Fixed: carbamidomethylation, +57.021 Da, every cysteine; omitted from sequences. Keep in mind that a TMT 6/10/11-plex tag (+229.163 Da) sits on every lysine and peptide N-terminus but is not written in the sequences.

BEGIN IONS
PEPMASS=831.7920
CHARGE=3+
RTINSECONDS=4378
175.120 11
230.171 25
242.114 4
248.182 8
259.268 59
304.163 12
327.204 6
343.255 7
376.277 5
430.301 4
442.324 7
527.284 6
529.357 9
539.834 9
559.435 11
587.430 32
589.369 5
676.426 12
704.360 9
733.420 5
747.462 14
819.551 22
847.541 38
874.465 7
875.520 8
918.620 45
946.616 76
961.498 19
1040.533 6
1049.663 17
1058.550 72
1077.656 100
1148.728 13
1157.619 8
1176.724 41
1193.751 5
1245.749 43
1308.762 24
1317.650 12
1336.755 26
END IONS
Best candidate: KPYVMVCVPSGITAVEER
Confidence: very strong, 99%
Calculated mass: 2492.3537 Da | Precursor error: +0.2 ppm | Bond coverage: 12 of 17 | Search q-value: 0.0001 | Source protein: Cell shape-determining protein MreB (mreB, Q01465) | Taxon: Bacillus subtilis | Precursor neutral mass: 2492.354 Da | Stretches of unproven order: P2-Y3, G11-I12, T13-E16
Ions assigned: 175.120 = y1; 230.171 = whole tag; 242.114 = internal-PSG; 304.163 = y2; 527.284 = internal-PSGITA; 559.435 = a1; 587.430 = b1; 704.360 = y6; 819.551 = a3; 847.541 = b3; 874.465 = y8; 918.620 = a4; 946.616 = b4; 961.498 = y9; 1040.533 = y10-H2O; 1049.663 = a5; 1058.550 = y10; 1077.656 = b5; 1148.728 = a6; 1157.619 = y11; 1176.724 = b6; 1308.762 = a7; 1317.650 = y12; 1336.755 = b7

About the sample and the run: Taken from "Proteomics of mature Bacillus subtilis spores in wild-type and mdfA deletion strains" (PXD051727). The origin of the sample is Bacillus subtilis PY79. Recorded for this sample: strain: PY79; material: mature spores; extract: high pH reversed-phase peptide fraction; fraction: 6. The protease used was trypsin. Instrument of acquisition: Orbitrap Fusion.